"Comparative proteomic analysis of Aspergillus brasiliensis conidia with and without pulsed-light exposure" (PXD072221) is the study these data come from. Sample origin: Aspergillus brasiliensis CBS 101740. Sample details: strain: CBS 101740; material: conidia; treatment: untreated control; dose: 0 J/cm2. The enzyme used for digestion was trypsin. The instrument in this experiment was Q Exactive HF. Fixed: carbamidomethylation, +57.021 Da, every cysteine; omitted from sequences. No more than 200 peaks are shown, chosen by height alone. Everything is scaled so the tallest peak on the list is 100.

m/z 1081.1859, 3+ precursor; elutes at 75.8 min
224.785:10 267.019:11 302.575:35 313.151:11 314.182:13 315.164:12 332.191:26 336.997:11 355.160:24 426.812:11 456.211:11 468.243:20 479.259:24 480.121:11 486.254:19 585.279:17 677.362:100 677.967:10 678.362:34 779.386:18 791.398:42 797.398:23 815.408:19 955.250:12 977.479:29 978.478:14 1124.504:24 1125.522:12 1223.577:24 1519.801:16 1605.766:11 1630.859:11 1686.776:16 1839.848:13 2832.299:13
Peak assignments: 332.191 (y3 +QGK) | 479.259 (y4 +F) | 677.362 (y6 +PT) | 791.398 (y7 +N) | 977.479 (y8 +W) | 1124.504 (y9 +M(ox)) | 1223.577 (y10 +V) | 1686.776 (y14) | 815.408 (b8) | 314.182 (y3-H2O) | 315.164 (y3-NH3) | 797.398 (b8-H2O) | 313.151 (NPT internal) | 486.254 (PSSTI internal) | 678.362 (y6 isotope) | 978.478 (y8 isotope)
Sequences that fit: {"EVTPSSTIPLTASDGVTTNM(ox)VM(ox)WNPTFQGK": "90%"}
Formula: C140H221N35O49S2 | Error: +1.2 ppm | Share of listed intensity explained: 61% | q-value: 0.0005 | Protein match: Cholesterol oxidase (ASPBRDRAFT_204420, A0A1L9URA2) | Location: 932-961 | Observed mass: 3240.536 Da | Residues the ladder does not order: E1-I8, P9-V16, T17-M20, P25-T26, Q28-K30